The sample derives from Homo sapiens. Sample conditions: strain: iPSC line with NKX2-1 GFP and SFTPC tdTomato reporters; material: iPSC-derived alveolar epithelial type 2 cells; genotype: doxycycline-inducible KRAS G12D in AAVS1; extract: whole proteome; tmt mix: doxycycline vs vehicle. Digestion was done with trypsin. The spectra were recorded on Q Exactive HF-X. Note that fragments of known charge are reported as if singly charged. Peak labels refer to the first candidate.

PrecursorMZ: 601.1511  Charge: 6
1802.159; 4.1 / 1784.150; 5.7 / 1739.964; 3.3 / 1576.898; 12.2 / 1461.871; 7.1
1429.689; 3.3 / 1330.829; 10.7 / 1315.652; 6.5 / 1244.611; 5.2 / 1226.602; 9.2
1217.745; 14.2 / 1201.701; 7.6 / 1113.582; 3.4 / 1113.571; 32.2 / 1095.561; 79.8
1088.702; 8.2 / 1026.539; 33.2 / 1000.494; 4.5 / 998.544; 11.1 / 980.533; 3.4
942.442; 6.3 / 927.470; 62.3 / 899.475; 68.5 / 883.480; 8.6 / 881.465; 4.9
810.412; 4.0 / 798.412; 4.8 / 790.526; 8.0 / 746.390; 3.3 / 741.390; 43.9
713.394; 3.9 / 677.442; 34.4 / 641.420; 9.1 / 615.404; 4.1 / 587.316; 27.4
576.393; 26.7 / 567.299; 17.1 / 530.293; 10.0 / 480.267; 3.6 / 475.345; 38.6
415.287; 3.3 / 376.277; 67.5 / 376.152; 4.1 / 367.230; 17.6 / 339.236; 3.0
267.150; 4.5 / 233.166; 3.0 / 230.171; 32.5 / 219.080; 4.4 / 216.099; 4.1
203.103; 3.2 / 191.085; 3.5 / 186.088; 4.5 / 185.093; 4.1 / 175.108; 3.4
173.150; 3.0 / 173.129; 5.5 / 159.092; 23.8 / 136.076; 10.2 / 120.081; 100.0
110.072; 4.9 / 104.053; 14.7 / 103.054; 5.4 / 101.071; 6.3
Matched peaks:
y1: 376.277
y2: 475.345
y3: 576.393
y4: 677.442
y5: 790.526
b1: 367.230
b2: 530.293
b3: 587.316
b5: 741.390
b6: 927.470
b7: 1026.539
b8: 1113.571
b9: 1244.611
b10: 1315.652
b11: 1429.689
b8-H2O: 1095.561
b9-H2O: 1226.602
a5: 713.394
a6: 899.475
a7: 998.544
int(TT-CO): 175.108
int(TT-H2O): 185.093
int(AN): 186.088
int(SM-CO): 191.085
int(TT): 203.103
int(SQ): 216.099
int(SM): 219.080
int(GK[TMT6plex]): 415.287
immonium Q: 101.071
immonium M: 104.053
immonium H: 110.072
immonium F: 120.081
immonium Y: 136.076
immonium W: 159.092
intact tag: 230.171
Possible sequences: {"[TMT6plex]-HYGPGWVSMANAGK[TMT6plex]DTN[Deamidated]GSQFFITTVK[TMT6plex]": "moderate", "[TMT6plex]-HYGPGWVSMANAGK[TMT6plex]DTNGSQ[Deamidated]FFITTVK[TMT6plex]": "very weak"}
Source protein: Peptidyl-prolyl cis-trans isomerase B (PPIB, P23284)
Protein positions: 132-158
Observed mass: 3600.863 Da